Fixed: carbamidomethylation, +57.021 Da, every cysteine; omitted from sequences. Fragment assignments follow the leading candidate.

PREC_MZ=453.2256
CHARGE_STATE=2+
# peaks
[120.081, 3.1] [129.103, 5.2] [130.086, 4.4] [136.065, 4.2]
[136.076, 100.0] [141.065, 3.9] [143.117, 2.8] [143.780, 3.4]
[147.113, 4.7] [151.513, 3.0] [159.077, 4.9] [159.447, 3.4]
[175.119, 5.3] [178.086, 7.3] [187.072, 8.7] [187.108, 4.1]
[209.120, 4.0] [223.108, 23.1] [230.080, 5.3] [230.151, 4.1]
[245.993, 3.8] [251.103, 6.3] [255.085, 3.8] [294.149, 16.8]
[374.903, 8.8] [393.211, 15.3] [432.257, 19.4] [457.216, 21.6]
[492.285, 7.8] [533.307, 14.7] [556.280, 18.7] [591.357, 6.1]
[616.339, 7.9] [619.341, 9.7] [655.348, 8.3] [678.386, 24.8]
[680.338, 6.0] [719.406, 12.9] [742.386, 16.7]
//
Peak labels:
| m/z | ion |
|---|---|
| 136.076 | imm. Y |
| 678.386 | y6-CH4SO |
| 223.108 | a2 |
| 457.216 | y3 |
| 556.280 | y4 |
| 294.149 | y2 |
| 742.386 | y6 |
| 393.211 | y3-CH4SO |
| 655.348 | y5 |
| 492.285 | y4-CH4SO |
| 251.103 | b2 |
| 129.103 | y1-H2O |
| 147.113 | y1 |
| 130.086 | y1-NH3 |
| 187.108 | internal SV |
| 230.151 | y2-CH4SO |
Candidate: YSVVYM(+15.99)K [almost certain]
Modified residues: oxidation on M6; Elemental formula: C42H64N8O12S; Calculated monoisotopic mass: 904.4364 Da; Precursor error: +0.2 ppm; Explained intensity: 65%; Bonds covered: 6 of 6; Source protein: Sperm-associated antigen 7 homolog (LOC113498311, A0A7E5W0F2); Organism: Trichoplusia ni

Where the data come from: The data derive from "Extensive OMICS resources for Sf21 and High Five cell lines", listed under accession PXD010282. Species in the dataset: Spodoptera frugiperda and Trichoplusia ni. The sample: strain: High Five; material: cells; extract: tryptic peptides, high pH reversed-phase prefractionated; method: MaxQuant Andromeda peak list, HCD FTMS. The sample was digested using trypsin. Note that fragments of known charge are reported as if singly charged.